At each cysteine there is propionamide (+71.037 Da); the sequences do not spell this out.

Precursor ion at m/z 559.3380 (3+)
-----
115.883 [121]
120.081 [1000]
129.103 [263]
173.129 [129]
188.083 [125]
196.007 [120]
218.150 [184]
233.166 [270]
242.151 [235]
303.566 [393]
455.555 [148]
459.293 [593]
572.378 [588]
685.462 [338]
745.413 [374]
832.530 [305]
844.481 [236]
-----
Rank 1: TKLSSLDVFLIGAIAK (confidence 0.90)
Modified residues: none
Monoisotopic mass: 1674.9920 Da
Bond coverage: 6 of 15
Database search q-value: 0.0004
Organism: Bos taurus
Precursor neutral mass: 1674.992 Da
Peak labels: y(2) 218.150 | y(5) 459.293 | y(6) 572.378 | y(7) 685.462 | y(8) 832.530 | b(7) 745.413 | b(8) 844.481 | y(1)-H2O 129.103 | int(IGA) 242.151 | immonium F 120.081

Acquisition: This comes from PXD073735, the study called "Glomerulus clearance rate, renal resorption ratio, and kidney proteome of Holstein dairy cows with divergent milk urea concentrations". Taxon: Bos taurus. Sample conditions: strain: German Holstein; material: kidney cortex and medulla; medium: total mixed ration, 15% crude protein. For digestion, trypsin was used. Data acquired on Q Exactive HF.